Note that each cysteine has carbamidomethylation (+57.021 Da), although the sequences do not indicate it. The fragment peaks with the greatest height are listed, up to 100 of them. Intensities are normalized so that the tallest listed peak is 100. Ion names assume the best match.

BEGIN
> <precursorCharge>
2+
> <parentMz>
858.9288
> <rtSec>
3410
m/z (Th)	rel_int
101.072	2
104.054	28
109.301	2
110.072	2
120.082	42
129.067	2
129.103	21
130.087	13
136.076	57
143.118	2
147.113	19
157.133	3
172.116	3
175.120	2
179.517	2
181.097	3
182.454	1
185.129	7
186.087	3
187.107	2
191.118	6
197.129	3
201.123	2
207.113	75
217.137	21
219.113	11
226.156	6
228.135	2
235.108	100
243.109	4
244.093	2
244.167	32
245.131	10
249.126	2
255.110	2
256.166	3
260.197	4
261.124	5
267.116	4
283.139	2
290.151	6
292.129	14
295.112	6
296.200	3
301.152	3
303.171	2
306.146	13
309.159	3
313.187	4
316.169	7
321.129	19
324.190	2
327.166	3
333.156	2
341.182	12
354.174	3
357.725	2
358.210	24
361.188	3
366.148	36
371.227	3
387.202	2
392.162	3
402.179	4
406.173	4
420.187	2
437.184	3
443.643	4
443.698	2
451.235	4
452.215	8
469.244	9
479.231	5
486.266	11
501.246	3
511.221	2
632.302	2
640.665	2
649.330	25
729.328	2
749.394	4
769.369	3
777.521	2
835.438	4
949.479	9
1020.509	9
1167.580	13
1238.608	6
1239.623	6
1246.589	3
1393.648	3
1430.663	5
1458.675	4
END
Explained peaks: 235.11 [b2] | 207.11 [a2] | 136.08 [imm Y] | 120.08 [imm F] | 366.15 [b3] | 244.17 [y2] | 104.05 [imm M] | 649.33 [y5] | 358.21 [y3] | 129.10 [y1-H2O] | 217.14 [int. MI-CO] | 147.11 [y1] | 292.13 [int. YQ] | 1167.58 [y10] | 130.09 [y1-NH3] | 341.18 [y3-NH3] | 486.27 [y4] | 219.11 [int. AF] | 245.13 [int. MI] | 1020.51 [y9] | 469.24 [y4-NH3] | 949.48 [y8] | 316.17 [int. MIA] | 185.13 [int. IA] | 290.15 [int. AFA] | 191.12 [int. AF-CO] | 226.16 [y2-H2O] | 295.11 [int. YM] | 1238.61 [y11] | 479.23 [b4] | 243.11 [int. QN] | 835.44 [y7] | 267.12 [int. YM-CO] | 451.24 [a4] | 406.17 [int. YQN] | 186.09 [int. AN] | 157.13 [int. IA-CO] | 301.15 [int. NSV] | 632.30 [y5-NH3] | 333.16 [int. FAN] | 101.07 [imm Q] | 283.14 [int. NSV-H2O] | 420.19 [int. FANS] | 187.11 [int. SV]
Sequence: AYMIAFANSVYQNPK (0.99)
Calculated mass: 1715.8341 Da | Share of listed intensity explained: 80% | Cleavages seen: 12 of 14 | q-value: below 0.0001 | Order not fixed by the main ion series: A1-Y2, S9-V10

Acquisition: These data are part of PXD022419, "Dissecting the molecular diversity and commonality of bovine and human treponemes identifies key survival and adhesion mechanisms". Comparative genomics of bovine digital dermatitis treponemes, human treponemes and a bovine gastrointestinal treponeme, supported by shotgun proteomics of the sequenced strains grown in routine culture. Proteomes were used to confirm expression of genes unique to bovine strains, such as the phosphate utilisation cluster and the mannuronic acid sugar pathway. Sample details: material: cell pellet. Protease: trypsin. Instrument: Q Exactive.